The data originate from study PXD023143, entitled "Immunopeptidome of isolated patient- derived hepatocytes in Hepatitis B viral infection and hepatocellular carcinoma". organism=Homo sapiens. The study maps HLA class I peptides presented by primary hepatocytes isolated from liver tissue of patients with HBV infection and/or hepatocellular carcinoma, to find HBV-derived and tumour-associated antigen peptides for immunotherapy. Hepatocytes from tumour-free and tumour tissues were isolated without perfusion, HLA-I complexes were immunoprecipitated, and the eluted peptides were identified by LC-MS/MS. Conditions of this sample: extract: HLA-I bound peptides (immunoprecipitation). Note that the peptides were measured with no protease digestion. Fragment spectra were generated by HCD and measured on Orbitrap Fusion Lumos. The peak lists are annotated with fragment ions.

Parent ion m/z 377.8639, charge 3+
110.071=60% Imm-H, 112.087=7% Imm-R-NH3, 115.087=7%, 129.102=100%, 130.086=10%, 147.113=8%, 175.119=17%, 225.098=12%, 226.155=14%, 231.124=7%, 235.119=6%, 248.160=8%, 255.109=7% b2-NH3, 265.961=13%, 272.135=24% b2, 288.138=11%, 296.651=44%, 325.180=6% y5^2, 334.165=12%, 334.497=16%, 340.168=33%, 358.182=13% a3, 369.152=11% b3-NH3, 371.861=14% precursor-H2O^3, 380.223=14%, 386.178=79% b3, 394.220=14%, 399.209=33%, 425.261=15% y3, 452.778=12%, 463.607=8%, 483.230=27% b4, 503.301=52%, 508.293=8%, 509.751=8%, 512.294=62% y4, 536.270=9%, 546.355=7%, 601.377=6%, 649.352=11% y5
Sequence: RDNPHSHRI
Confidence: confident
PTMs: none; Elemental formula: C46H74N20O14; Theoretical neutral mass: 1130.5693 Da; Precursor mass error: +0.5 ppm; Matched intensity: 41%; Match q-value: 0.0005; Protein match: Laminin subunit beta-2 (LAMB2, P55268); Species: Homo sapiens; Measured neutral mass: 1130.570 Da